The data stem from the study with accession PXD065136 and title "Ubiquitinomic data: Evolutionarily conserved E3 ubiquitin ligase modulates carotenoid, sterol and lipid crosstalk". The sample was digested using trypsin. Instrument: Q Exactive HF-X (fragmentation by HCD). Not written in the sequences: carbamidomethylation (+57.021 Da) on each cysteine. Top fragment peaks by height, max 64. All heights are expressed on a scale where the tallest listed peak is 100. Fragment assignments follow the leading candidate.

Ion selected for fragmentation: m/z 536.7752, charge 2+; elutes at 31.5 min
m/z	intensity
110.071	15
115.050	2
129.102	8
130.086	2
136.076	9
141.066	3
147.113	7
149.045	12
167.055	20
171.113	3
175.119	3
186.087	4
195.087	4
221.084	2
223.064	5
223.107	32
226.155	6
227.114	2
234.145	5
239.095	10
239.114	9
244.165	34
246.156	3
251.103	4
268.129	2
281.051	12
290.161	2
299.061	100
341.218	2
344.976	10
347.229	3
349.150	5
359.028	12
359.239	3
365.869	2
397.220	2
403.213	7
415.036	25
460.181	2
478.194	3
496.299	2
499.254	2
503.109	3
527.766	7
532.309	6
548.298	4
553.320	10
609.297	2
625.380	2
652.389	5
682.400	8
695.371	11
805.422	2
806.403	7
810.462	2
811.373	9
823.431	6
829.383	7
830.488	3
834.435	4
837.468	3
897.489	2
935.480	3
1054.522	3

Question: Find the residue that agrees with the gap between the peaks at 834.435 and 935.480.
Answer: Delta = 101.045; match: threonine (T) (residue mass 101.048).

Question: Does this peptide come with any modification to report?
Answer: Negative.

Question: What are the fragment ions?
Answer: y1 +K at 147.113 | y2 +P at 244.165 | y7 at 834.435 | y8 +T at 935.480 | b2 +HT at 239.114 | b7 at 829.383 | y1-H2O at 129.102 | y1-NH3 at 130.086 | y2-H2O at 226.155 | b7-H2O at 811.373 | prec-H2O 2+ at 527.766 | imm(H) at 110.071

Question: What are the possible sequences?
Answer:
* HTLSFQDPK: confident, 99%
Further peaks fit a co-eluting peptide: SYQYGQISK [z=2] - y2 at 234.145 | b2 at 251.103 | y3 at 347.229 | y5 at 532.309 | y6 at 695.371 | y7 at 823.431